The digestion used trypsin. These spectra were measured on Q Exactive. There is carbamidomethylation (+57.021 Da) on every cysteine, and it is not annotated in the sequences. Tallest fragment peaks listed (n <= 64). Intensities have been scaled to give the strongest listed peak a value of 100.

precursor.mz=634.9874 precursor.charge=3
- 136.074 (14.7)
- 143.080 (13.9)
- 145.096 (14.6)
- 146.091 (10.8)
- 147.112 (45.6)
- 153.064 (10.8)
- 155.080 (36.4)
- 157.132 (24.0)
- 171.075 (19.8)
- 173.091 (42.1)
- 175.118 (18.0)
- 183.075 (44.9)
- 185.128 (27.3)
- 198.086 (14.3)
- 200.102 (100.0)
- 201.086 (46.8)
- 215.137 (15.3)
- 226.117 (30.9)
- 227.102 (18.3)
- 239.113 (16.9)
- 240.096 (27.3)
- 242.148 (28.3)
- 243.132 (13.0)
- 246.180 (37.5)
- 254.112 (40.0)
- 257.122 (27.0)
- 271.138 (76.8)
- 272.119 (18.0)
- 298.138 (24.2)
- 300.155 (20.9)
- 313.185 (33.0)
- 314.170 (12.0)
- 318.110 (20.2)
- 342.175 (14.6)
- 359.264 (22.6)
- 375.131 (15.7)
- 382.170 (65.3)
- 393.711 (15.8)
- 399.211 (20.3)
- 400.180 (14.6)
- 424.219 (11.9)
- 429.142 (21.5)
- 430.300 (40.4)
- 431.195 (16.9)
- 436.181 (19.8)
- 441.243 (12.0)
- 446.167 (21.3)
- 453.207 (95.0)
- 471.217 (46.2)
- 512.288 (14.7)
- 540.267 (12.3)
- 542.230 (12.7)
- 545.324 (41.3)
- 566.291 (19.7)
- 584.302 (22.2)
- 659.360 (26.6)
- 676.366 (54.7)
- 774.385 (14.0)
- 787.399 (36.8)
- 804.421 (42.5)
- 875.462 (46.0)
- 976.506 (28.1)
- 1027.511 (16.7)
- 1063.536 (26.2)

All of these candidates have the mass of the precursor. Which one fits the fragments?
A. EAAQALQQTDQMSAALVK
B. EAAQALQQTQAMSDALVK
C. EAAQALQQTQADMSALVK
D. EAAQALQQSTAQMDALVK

The answer is EAAQALQQSTAQMDALVK, option D. b and y ions with a match: 10 for A, 11 for B, 10 for C and 15 for D.

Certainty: secure
Fragment assignments:
m/z 147.112: y1
m/z 246.180: y2
m/z 359.264: y3
m/z 430.300: y4
m/z 545.324: y5
m/z 676.366: y6
m/z 804.421: y7
m/z 875.462: y8
m/z 976.506: y9
m/z 1063.536: y10
m/z 201.086: b2
m/z 272.119: b3
m/z 400.180: b4
m/z 471.217: b5
m/z 584.302: b6
m/z 787.399: y7-NH3
m/z 393.711: y7-H2O++
m/z 183.075: b2-H2O
m/z 254.112: b3-H2O
m/z 382.170: b4-H2O
m/z 453.207: b5-H2O
m/z 566.291: b6-H2O
m/z 173.091: a2
m/z 143.080: AA internal
m/z 157.132: AL-CO internal
m/z 185.128: AL internal
m/z 200.102: AQ internal
m/z 242.148: LQ internal
m/z 257.122: QQ internal
m/z 271.138: AAQ internal
m/z 300.155: DAL internal
m/z 313.185: QAL internal
m/z 318.110: MDA internal
m/z 342.175: AAQA internal
m/z 375.131: QMD internal
m/z 431.195: MDAL internal
m/z 441.243: QALQ internal
m/z 446.167: AQMD internal